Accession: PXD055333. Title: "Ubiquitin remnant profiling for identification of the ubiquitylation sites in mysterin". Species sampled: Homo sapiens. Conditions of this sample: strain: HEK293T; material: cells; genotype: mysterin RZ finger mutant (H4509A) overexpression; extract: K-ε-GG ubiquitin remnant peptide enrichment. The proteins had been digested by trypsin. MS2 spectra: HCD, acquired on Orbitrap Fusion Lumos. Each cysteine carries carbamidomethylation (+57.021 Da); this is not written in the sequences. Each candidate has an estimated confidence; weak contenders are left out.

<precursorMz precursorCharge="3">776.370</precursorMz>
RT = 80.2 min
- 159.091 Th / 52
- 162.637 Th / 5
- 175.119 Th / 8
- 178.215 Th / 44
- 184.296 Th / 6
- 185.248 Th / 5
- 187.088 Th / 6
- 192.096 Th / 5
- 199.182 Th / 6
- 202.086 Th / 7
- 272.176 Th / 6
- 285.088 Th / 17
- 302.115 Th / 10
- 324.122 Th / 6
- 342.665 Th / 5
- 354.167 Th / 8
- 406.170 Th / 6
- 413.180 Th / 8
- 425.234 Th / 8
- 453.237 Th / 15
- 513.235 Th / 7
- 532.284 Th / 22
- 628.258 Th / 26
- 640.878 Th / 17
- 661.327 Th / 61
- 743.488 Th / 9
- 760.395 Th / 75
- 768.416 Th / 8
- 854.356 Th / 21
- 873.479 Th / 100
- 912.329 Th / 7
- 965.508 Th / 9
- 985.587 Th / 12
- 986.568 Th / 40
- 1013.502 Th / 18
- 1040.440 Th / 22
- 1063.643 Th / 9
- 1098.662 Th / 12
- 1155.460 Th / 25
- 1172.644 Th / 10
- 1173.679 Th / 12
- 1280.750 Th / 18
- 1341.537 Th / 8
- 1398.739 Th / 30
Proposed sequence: WDPTANEDPEWILVEK[+114.0429]DR [99%]
Backbone bonds with an ion: 9 of 17
Protein match: Reticulocalbin-2 (RCN2, Q14257)
Position in protein: 217-234
Organism: Homo sapiens
Observed mass: 2326.088 Da
Residues the ladder does not order: W1-D2, P3-D8, P9-E10, K16-D17
Ions assigned:
m/z 873.479: y6
m/z 760.395: y5
m/z 661.327: y4
m/z 159.091: Imm-W
m/z 986.568: y7
m/z 1398.739: y10
m/z 628.258: internal-PTANED
m/z 1155.460: b10
m/z 532.284: y3
m/z 1013.502: y16++
m/z 302.115: b2
m/z 1172.644: y8
m/z 413.180: internal-PEW
m/z 175.119: y1
m/z 1341.537: b11